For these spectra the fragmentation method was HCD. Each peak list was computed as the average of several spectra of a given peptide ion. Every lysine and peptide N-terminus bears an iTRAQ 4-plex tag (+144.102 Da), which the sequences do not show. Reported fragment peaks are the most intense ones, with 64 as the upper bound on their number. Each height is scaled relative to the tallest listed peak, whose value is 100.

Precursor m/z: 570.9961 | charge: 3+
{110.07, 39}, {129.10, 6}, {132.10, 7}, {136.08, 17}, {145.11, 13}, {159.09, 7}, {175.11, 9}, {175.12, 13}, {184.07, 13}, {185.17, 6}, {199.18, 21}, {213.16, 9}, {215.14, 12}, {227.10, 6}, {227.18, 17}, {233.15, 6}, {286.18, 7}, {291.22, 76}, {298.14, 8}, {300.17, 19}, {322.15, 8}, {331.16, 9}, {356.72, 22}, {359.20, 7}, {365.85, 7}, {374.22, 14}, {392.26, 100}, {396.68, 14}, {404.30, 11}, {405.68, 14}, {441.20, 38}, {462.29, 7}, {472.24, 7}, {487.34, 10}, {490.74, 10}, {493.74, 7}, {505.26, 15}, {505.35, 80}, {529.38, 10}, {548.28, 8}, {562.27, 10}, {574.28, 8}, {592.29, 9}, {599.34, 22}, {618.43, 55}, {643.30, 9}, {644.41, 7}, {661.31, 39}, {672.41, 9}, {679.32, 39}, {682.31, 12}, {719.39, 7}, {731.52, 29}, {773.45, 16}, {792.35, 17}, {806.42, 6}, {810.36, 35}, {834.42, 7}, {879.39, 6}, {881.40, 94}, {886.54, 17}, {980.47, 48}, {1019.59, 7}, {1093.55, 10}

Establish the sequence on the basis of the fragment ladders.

For precursor m/z 570.9961 and charge 3+: neutral mass 1709.966 Da.

y series (read from the C-terminus; start 19.018, water plus a proton):
y1 291.22: +272.20 = K(+144.10)
y2 392.26: +101.04 = T
y3 505.35: +113.09 = L/I
y4 618.43: +113.08 = L/I
y5 731.52: +113.09 = L/I
The last y ion falls 979.45 short of MH+, which corresponds to a stretch that the mass alone does not identify

From the N-terminus, the b series, with one proton (1.007) as its origin:
b 374.22: +373.21 = a gap consistent with Q + T, after taking off the terminal +144.10
b 505.26: +131.04 = M
b 592.29: +87.03 = S
b 679.32: +87.03 = S
b 810.36: +131.04 = M
b 881.40: +71.04 = A
b 980.47: +99.07 = V
b 1093.55: +113.08 = L/I

What the steps support is <373.21>MSSMAVLLLTK; they leave the rest open. Leu and Ile weigh the same, so both are written L.

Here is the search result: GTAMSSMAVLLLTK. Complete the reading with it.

The gap of 373.21 is [+144.1021]-GTA, calculated 373.208.
The peptide's calculated mass is 1709.966 Da.

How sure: high, 99%
Ions assigned:
cleaved tag 145.11
int(VL-CO) 185.17
int(LL-CO) 199.18
int(VL) 213.16
int(LT) 215.14
int(LL) 227.18
y1 291.22
b3 374.22
y2 392.26
y3-H2O 487.34
b4 505.26
y3 505.35
b5-H2O 574.28
b5 592.29
y4 618.43
b6-H2O 661.31
b6 679.32
y5 731.52
b7-H2O 792.35
b7 810.36
b8 881.40
b9 980.47
b10 1093.55